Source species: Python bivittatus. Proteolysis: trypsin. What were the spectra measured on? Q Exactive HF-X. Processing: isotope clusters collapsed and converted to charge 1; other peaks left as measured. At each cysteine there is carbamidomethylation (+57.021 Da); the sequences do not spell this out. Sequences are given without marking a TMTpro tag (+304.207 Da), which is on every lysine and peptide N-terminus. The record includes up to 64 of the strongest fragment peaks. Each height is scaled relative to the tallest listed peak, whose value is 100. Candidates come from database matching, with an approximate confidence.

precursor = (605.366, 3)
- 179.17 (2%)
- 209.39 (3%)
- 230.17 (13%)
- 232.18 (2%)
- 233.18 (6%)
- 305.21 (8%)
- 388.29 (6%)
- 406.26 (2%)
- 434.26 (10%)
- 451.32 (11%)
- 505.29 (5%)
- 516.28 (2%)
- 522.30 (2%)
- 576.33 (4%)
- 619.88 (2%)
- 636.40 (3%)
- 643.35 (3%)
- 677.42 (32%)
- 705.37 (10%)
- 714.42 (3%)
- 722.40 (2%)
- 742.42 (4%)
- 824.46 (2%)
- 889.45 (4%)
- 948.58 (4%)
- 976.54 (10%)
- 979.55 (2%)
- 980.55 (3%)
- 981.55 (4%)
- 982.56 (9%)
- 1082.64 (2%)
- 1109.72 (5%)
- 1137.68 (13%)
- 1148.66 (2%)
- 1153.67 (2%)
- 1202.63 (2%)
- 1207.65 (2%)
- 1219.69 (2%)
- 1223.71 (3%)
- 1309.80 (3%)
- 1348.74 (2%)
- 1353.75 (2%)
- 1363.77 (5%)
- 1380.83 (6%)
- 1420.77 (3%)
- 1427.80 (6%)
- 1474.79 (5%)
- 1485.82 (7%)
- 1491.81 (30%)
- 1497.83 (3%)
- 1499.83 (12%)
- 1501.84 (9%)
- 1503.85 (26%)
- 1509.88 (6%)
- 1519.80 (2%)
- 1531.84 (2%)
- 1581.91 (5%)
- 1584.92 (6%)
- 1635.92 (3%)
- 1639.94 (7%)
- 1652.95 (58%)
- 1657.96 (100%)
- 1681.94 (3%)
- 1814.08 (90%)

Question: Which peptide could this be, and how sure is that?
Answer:
#1 EAAEKPEK (0.99)

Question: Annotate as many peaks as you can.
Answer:
305.21  whole tag
406.26  a1
434.26  b1
451.32  y1
505.29  b2
576.33  b3
619.88  y5(2+)
677.42  y3
705.37  b4
1109.72  y4
1137.68  b5
1309.80  y6
1363.77  b7
1380.83  y7
1814.08  precursor

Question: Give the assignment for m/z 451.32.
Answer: The m/z 451.32 peak is y1, meaning the last residue (K), charge 1+.